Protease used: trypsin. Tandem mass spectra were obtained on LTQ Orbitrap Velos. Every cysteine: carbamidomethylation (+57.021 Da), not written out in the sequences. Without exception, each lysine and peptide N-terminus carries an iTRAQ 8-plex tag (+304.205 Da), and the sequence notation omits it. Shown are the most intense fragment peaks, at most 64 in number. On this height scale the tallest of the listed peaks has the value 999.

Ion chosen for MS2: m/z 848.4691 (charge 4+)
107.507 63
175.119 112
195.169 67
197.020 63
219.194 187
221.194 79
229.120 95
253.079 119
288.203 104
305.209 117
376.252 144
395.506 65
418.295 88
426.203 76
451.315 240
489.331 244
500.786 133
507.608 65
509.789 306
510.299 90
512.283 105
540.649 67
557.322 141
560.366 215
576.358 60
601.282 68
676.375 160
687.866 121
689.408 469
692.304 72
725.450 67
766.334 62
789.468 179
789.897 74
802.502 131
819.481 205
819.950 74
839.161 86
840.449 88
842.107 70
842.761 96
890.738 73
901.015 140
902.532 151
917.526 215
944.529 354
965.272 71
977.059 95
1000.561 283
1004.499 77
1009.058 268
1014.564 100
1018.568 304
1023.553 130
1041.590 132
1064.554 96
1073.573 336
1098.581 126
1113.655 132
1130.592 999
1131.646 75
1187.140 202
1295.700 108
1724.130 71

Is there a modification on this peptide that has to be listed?
The answer is yes: oxidation on M20.

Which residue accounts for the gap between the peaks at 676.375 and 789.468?
With a residue mass of 113.084, leucine or isoleucine (L/I) matches the gap of 113.093.

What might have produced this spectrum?
AIAELDTLNEESYKDSTLIM(+15.99)QLLR
How sure: almost certain

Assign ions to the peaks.
175.119 (y1) | 229.120 (internal LD) | 288.203 (y2) | 376.252 (b1) | 489.331 (b2) | 560.366 (b3) | 676.375 (y5) | 689.408 (b4) | 789.468 (y6) | 802.502 (b5) | 819.481 (y11++) | 901.015 (y12++) | 902.532 (y7) | 917.526 (b6) | 944.529 (y13++) | 1000.561 (b7-H2O) | 1009.058 (y14++) | 1018.568 (b7) | 1064.554 (y15-H2O++) | 1073.573 (y15++) | 1113.655 (b8-H2O) | 1130.592 (y16++) | 1131.646 (b8) | 1187.140 (y17++)

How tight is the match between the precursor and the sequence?
The theoretical m/z is 848.4626, which gives an error of +7.6 ppm.